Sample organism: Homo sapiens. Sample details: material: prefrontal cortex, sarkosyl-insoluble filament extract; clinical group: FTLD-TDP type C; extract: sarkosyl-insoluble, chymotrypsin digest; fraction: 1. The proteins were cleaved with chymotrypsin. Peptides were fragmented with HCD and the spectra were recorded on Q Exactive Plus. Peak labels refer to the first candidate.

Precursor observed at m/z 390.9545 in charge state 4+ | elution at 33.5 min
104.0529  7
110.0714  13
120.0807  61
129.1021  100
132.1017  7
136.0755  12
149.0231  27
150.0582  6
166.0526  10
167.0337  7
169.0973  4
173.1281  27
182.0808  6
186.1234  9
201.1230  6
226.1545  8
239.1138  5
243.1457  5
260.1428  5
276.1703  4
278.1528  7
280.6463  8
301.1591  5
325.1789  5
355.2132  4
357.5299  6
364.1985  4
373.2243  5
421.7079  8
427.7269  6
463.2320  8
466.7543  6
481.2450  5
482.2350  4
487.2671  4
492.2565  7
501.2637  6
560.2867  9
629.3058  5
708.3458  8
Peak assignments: 150.0582 is y1 +M, 278.1528 is y2 +K, 463.2320 is y5 +AGG, 560.2867 is y6 +P, 280.6463 is y6^2, 466.7543 is y9^2 +PKF, 276.1703 is b2 +FK, 629.3058 is b5 +DTH, 427.7269 is b7^2 +PK, 501.2637 is b8^2 +F, 260.1428 is y2-H2O, 708.3458 is b6-H2O, 492.2565 is b8-H2O^2, 243.1457 is GGK internal, 373.2243 is PKF internal, 482.2350 is KDTH internal, 104.0529 is immonium M, 110.0714 is immonium H, 120.0807 is immonium F
Top candidate: FKDTHPKFPAGGKM, probability 98%
Modifications: none
Chemical formula: C72H109N19O18S
Theoretical neutral mass: 1559.7919 Da
Error: -1.9 ppm
Explained intensity: 40%
Cleavages seen: 7 of 13
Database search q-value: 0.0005
Protein's organism: Homo sapiens
Observed mass: 1559.789 Da
Residues whose order the peaks leave open: F1-K2, D3-H5, P6-K7, A10-G12